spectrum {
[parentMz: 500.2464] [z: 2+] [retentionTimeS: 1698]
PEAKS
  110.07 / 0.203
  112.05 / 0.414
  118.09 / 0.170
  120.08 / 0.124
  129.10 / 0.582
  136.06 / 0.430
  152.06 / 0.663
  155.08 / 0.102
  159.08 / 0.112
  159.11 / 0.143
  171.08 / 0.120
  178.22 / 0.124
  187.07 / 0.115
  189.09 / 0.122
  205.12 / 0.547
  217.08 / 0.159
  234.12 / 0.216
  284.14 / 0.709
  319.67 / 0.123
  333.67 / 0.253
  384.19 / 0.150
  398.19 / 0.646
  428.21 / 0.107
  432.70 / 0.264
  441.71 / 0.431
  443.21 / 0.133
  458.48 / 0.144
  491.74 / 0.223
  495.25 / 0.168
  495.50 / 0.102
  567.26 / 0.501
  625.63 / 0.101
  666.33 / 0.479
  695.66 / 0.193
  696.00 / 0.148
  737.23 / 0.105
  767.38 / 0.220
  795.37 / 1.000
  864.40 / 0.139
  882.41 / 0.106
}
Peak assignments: 118.09 y(1) +V | 205.12 y(2) +S | 567.26 b(5) | 284.14 b(5)++ | 666.33 b(6) +V | 333.67 b(6)++ | 795.37 b(7) +E | 398.19 b(7)++ | 882.41 b(8) +S | 441.71 b(8)++ | 864.40 b(8)-H2O | 432.70 b(8)-H2O++ | 767.38 a(7) | 159.08 internal-SA | 187.07 internal-AD | 189.09 internal-ES-CO | 217.08 internal-ES | 110.07 H immonium
Suggested sequence: HRSADVESV [secure]
Modifications: none
Mass error: +0.1 ppm
Matched intensity: 57%
Species: Homo sapiens
Measured neutral mass: 998.478 Da
Residues the ladder does not order: H1-D5

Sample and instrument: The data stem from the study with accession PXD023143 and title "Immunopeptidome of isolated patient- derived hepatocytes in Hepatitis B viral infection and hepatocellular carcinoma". The sample is from Homo sapiens. Sample details: extract: HLA-I bound peptides (immunoprecipitation). Digestion protocol: none (no protease). The fragmentation method was HCD, and the measurements were made on Orbitrap Fusion Lumos.